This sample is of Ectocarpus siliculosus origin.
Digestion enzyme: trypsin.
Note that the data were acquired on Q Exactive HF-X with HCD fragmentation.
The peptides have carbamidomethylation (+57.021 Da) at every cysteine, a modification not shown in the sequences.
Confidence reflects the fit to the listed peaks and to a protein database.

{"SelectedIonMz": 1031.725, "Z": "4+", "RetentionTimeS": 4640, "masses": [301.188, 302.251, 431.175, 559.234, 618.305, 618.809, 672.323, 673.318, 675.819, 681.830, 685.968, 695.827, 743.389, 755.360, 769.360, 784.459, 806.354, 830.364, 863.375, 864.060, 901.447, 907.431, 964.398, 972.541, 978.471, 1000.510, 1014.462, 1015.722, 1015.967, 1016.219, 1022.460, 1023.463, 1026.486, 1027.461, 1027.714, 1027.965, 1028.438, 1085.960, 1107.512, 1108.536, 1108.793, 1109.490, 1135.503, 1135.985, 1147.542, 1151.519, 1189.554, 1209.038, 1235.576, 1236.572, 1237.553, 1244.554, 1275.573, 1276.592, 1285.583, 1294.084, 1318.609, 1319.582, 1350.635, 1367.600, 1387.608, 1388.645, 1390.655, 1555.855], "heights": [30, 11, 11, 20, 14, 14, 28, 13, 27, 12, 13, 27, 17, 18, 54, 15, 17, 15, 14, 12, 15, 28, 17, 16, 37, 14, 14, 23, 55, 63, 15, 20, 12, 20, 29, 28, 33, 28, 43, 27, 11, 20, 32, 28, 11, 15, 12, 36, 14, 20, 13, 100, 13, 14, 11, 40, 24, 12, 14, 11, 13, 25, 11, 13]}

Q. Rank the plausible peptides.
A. ATEEQLKTVM[Oxidation]ENFVAFVDKCCAADDKEACFAVEGPK
Confidence in the match: confident, 99%

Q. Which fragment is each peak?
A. 1244.554 [y22++] | 1016.219 [p-CH4SO++++ 2nd isotope] | 1015.967 [p-CH4SO++++ isotope] | 769.360 [b13++] | 1107.512 [y10+] | 1294.084 [y23++] | 978.471 [y9+] | 1209.038 [y21++] | 1028.438 [y18++] | 1135.503 [y20++] | 301.188 [y3+] | 1027.714 [p-NH3++++ isotope] | 907.431 [y8+] | 1027.965 [p-NH3++++ 2nd isotope] | 1085.960 [y19++] | 672.323 [b6+] | 695.827 [b12++] | 675.819 [y12++] | 1015.722 [p-CH4SO++++] | 559.234 [b5+] | 1027.461 [p-NH3++++] | 806.354 [y21+++] | 964.398 [y17++] | 901.447 [b8+] | 1151.519 [y30+++] | 1350.635 [y12+] | 618.809 [y11++ isotope] | 1276.592 [b11+] | 618.305 [y11++] | 685.968 [y18+++] | 1387.608 [b24++] | 1026.486 [b18-NH3++] | 1367.600 [y24++] | 1285.583 [b22-H2O++] | 1390.655 [b12+] | 431.175 [b4+]

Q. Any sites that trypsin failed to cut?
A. Missed cleavage count: 3; located after K7, K19 and K26.

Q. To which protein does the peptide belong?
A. Albumin (ALB, P02769, Bos taurus), residues 562 to 597.